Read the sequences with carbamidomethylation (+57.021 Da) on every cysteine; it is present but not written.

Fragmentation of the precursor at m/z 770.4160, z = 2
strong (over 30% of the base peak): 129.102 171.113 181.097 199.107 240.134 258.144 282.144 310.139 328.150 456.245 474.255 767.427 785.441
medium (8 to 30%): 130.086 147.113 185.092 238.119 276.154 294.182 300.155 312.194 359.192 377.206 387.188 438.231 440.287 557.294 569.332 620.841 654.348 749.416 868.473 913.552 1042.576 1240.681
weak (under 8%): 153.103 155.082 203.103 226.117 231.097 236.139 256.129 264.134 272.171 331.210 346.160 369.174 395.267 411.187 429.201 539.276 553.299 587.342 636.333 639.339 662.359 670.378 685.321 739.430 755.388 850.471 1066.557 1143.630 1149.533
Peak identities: 129.10: y1-H2O, 130.09: y1-NH3, 147.11: y1, 171.11: a2, 181.10: b2-H2O, 185.09: internal TT-H2O, 199.11: b2, 203.10: internal TT, 231.10: internal TE, 258.14: y2-H2O, 276.15: y2, 282.14: b3-H2O, 294.18: internal PTI-H2O, 300.16: b3, 310.14: internal PTE-H2O, 312.19: internal PTI, 328.15: internal PTE, 359.19: y3-H2O, 377.21: y3, 429.20: internal TPTE, 440.29: internal KPTI, 456.25: y4-H2O, 474.26: y4, 553.30: internal PTEKP, 569.33: y5-H2O, 587.34: y5, 620.84: y11^2, 654.35: internal PTEKPT, 662.36: y12-H2O^2, 670.38: y6-H2O, 755.39: b7, 767.43: y7-H2O, 785.44: y7, 1042.58: y9, 1143.63: y10, 1240.68: y11
Putative IDs:
1. PTTPTEKPTIPTEK - 0.99
Modifications: none; Theoretical neutral mass: 1538.8192 Da; Mass error: -1.1 ppm

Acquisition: Acquired with HCD fragmentation. Sample: chemically synthesised peptides.